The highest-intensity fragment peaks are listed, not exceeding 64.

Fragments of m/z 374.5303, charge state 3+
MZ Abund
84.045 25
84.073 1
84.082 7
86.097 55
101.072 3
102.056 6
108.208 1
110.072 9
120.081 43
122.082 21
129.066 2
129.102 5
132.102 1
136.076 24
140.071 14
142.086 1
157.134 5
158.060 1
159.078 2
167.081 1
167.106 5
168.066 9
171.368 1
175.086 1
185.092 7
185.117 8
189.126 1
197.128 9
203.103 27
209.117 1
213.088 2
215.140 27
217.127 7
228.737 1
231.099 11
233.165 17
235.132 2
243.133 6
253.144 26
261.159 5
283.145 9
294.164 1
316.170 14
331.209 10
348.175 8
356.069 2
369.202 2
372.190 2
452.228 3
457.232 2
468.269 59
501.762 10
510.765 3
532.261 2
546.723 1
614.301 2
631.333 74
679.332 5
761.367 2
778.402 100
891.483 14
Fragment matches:
331.209: y(3)
468.269: y(4)
631.333: y(5)
316.170: y(5)^2+
778.402: y(6)
891.483: y(7)
510.765: y(8)^2+
231.099: b(2)
614.301: y(5)-NH3
761.367: y(6)-NH3
501.762: y(8)-H2O^2+
213.088: b(2)-H2O
203.103: a(2)
215.140: EI-CO internal
233.165: IF-CO internal
243.133: EI internal
261.159: IF internal
457.232: YHR internal
84.045: E-H2O immonium
86.097: L/I immonium
102.056: E immonium
110.072: H immonium
120.081: F immonium
136.076: Y immonium
Leading candidate: TEIFYHRGV (prob. 99%)
Modified residues: none
Share of listed intensity explained: 75%
Bond coverage: 6 of 8
From protein: Sideroflexin-4 (SFXN4, Q6P4A7)
Organism: Homo sapiens

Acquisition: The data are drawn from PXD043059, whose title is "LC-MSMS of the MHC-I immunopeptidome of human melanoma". Taxon: Homo sapiens. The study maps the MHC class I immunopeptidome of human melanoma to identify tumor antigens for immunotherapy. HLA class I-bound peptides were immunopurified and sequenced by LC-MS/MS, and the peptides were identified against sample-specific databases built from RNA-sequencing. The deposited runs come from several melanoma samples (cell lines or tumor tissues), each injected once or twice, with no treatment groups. Experimental condition: extract: MHC class I immunoprecipitated peptides. Digestion enzyme: none used. The instrument was orbitrap.